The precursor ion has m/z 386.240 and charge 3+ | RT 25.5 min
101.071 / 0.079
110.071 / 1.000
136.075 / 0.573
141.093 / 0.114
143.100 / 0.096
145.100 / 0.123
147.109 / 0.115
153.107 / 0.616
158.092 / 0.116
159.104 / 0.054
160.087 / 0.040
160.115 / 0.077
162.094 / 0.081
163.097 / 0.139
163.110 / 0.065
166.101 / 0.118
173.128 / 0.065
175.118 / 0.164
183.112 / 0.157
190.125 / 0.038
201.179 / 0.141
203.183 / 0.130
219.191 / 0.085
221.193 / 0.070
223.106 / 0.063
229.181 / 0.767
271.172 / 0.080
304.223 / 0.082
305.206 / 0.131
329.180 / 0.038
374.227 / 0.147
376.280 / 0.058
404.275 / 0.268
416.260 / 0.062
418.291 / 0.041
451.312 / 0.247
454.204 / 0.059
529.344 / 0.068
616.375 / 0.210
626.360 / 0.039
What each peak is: y1 at 175.12; y3 at 416.26; y4 at 529.34; y5 at 616.38; b1 at 404.28; b2^2 at 271.17; y1-17 at 158.09; a1 at 376.28; int SLQ at 329.18; imm(Q) at 101.07; imm(H) at 110.07
Call: (itraq8)-VHSLQLR [98%]
Modified residues: an iTRAQ 8-plex tag on the N-terminus | Calculated monoisotopic mass: 1155.7031 Da | Cleavages seen: 5 of 6

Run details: The sample comes from Trichinella pseudospiralis. The sample: material: excretory-secretory products of muscle larvae; time: muscle larva stage; isolates mixed: USA, Australia, Russia (2 channels each). Proteolysis: trypsin. Instrument of acquisition: Q Exactive.